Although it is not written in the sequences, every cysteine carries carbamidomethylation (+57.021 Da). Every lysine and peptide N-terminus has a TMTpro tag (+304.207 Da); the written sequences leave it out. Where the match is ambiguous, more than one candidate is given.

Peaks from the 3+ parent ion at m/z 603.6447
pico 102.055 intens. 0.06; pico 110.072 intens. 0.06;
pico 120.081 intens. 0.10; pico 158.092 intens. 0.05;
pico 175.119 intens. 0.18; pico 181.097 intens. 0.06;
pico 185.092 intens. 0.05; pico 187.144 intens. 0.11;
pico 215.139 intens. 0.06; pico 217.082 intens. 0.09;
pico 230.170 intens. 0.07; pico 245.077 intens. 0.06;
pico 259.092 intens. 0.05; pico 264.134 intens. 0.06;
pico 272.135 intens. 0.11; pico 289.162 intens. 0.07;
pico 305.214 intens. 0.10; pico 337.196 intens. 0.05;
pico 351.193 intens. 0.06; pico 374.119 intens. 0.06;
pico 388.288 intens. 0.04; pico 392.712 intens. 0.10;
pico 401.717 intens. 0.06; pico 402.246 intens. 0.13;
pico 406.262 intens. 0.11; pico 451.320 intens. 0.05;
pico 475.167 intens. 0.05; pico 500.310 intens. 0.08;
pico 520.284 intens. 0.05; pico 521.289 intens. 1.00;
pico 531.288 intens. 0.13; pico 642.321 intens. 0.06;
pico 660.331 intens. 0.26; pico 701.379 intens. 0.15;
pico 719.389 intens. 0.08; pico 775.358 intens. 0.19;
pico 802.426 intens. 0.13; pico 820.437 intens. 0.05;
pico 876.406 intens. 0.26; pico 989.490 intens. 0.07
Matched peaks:
y1+ 175.119
y2+ 289.162
y3+ 402.246
y4+ 531.288
y5+ 660.331
y6+ 775.358
y7+ 876.406
y8+ 989.490
b1+ 406.262
b2+ 521.289
b4+ 719.389
b5+ 820.437
y1-NH3+ 158.092
y2-NH3+ 272.135
y5-H2O+ 642.321
b4-H2O+ 701.379
b5-H2O+ 802.426
internal TL-CO 187.144
internal TL 215.139
internal TD 217.082
internal DE 245.077
internal EE 259.092
internal DEE 374.119
internal TDEE 475.167
Imm-E 102.055
cleaved tag 305.214
Rank 1: TDPTTLTDEEINR, 99%
Modifications: only the fixed ones
Chemical formula: C69[13C]7H126N18[15N]2O30
Error: -0.1 ppm
Explained intensity: 80%
Cleavages seen: 11 of 12
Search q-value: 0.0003
Protein: C-1-tetrahydrofolate synthase, cytoplasmic (MTHFD1, P11586)
Order taken from the database: P3-T4

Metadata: Sample from Homo sapiens. Sample conditions: strain: PC3; fraction: 18. Peptides were generated by digestion with trypsin. For these measurements the instrument was Q Exactive and fragmentation was done by HCD.